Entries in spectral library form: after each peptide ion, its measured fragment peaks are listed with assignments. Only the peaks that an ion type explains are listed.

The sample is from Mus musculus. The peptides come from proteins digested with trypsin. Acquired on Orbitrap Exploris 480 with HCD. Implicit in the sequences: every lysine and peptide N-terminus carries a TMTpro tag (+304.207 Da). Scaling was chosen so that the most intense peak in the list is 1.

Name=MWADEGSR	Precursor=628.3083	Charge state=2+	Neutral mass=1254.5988
(158.093,0.176) [y1-NH3]
(159.092,0.043) [imm W]
(175.120,0.515) [y1]
(245.126,0.067) [y2-NH3]
(302.147,0.046) [y3-NH3]
(305.216,0.151) [whole tag]
(319.174,0.423) [y3]
(408.262,0.059) [a1]
(430.207,0.079) [y4-H2O]
(436.257,0.183) [b1]
(448.217,1.000) [y4]
(546.216,0.038) [y5-NH3]
(563.246,0.069) [y5]
(594.342,0.036) [a2]
(617.255,0.031) [y6-NH3]
(619.306,0.045) [p-H2O^2]
(622.337,0.122) [b2]
(634.282,0.078) [y6]
(693.377,0.080) [b3]
(803.337,0.027) [y7-NH3]
(808.403,0.264) [b4]
(820.362,0.103) [y7]
(909.447,0.028) [a5]
(937.447,0.038) [b5]
(994.470,0.030) [b6]
//
Confidence in the match: almost certain

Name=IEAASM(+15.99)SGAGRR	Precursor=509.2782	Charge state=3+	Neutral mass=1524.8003
(175.120,0.847) [y1]
(258.655,0.156) [y5^2]
(302.171,0.145) [y6^2]
(305.216,0.520) [whole tag]
(390.306,0.096) [a1]
(418.300,0.239) [b1]
(487.943,1.000) [p-CH4SO^3]
(499.276,0.130) [y5-NH3]
(516.303,0.213) [y5]
(547.343,0.546) [b2]
(586.307,0.282) [y6-NH3]
(603.334,0.115) [y6]
(618.381,0.576) [b3]
(689.419,0.255) [b4]
//
Confidence in the match: almost certain